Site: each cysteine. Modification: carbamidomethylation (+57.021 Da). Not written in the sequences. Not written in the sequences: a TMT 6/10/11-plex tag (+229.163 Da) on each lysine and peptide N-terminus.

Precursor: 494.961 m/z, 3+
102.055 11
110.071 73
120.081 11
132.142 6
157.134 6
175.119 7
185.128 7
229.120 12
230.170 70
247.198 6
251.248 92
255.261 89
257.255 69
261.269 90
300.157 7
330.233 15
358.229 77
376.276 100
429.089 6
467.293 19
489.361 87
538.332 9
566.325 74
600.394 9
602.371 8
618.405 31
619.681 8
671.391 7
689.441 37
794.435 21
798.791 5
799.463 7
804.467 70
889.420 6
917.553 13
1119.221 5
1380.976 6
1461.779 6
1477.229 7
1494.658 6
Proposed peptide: QHAIDAELK (prob. 0.99)
Cleavages seen: 7 of 8; From protein: Coiled-coil domain-containing protein 39 (MGAL_10B087466, A0A8B6DXB5); Position in protein: 391-399; Protein's organism: Mytilus galloprovincialis; Neutral mass: 1481.861 Da; Residues whose order the peaks leave open: H2-A3
Ions assigned: y1 at 376.276 | y2 at 489.361 | b1 at 358.229 | b3 at 566.325 | imm(H) at 110.071 | y5 at 804.467 | whole tag at 230.170 | y4 at 689.441 | y3 at 618.405 | b5 at 794.435 | a2 at 467.293 | a1 at 330.233 | y6 at 917.553 | int. ID at 229.120 | imm(E) at 102.055 | a3 at 538.332 | y3-H2O at 600.394 | int. AID at 300.157 | int. AI at 185.128 | int. AI-CO at 157.134

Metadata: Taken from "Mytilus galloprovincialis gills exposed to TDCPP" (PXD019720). organism=Mytilus galloprovincialis. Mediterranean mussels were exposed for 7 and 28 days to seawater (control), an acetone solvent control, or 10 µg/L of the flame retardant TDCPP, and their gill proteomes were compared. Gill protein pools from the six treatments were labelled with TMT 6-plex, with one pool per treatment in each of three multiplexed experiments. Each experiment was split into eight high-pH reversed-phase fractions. Experimental condition: run type: fraction series; material: gills; mixed conditions: control, solvent control (acetone) and TDCPP 10 µg/L at 7 and 28 days; extract: high pH reversed-phase peptide fraction; fraction: fraction 3. The proteins underwent trypsin digestion. Recorded on LTQ Orbitrap Elite.